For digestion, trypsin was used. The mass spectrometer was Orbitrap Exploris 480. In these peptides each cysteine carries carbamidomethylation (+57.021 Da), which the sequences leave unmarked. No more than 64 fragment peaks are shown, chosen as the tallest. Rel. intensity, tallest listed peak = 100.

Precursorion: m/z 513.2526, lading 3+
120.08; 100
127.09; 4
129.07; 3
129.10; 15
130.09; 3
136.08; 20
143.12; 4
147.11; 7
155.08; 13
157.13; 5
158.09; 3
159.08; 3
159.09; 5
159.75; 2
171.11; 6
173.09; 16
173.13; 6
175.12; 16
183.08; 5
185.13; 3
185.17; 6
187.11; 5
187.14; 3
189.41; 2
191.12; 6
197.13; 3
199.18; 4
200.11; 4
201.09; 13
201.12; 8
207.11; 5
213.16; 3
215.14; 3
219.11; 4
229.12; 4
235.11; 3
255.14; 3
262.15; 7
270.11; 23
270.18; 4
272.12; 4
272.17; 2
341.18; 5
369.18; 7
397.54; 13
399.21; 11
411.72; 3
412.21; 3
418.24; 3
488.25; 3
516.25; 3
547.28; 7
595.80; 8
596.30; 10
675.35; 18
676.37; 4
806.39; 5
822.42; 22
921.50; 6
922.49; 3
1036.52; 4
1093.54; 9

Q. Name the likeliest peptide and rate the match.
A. EAFPGDVFYLHSR
Confidence in the match: 99%
Not ruled out: none found

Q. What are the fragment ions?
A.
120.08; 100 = imm. F
127.09; 4 = int. PG-CO
129.07; 3 = unknown
129.10; 15 = unknown
130.09; 3 = unknown
136.08; 20 = imm. Y
143.12; 4 = unknown
147.11; 7 = unknown
155.08; 13 = int. PG
157.13; 5 = unknown
158.09; 3 = y1-NH3
159.08; 3 = unknown
159.09; 5 = unknown
159.75; 2 = unknown
171.11; 6 = unknown
173.09; 16 = a2
173.13; 6 = unknown
175.12; 16 = y1
183.08; 5 = b2-H2O
185.13; 3 = unknown
185.17; 6 = unknown
187.11; 5 = unknown
187.14; 3 = unknown
189.41; 2 = unknown
191.12; 6 = int. AF-CO
197.13; 3 = unknown
199.18; 4 = unknown
200.11; 4 = y3++
201.09; 13 = b2
201.12; 8 = unknown
207.11; 5 = unknown
213.16; 3 = unknown
215.14; 3 = unknown
219.11; 4 = int. AF
229.12; 4 = unknown
235.11; 3 = unknown
255.14; 3 = unknown
262.15; 7 = y2
270.11; 23 = int. PGD
270.18; 4 = unknown
272.12; 4 = int. GDV
272.17; 2 = unknown
341.18; 5 = unknown
369.18; 7 = int. PGDV
397.54; 13 = y10+++
399.21; 11 = y3
411.72; 3 = y6++
412.21; 3 = unknown
418.24; 3 = unknown
488.25; 3 = unknown
516.25; 3 = unknown
547.28; 7 = y9++
595.80; 8 = y10++
596.30; 10 = y10++ 13C
675.35; 18 = y5
676.37; 4 = unknown
806.39; 5 = unknown
822.42; 22 = y6
921.50; 6 = y7
922.49; 3 = unknown
1036.52; 4 = y8
1093.54; 9 = y9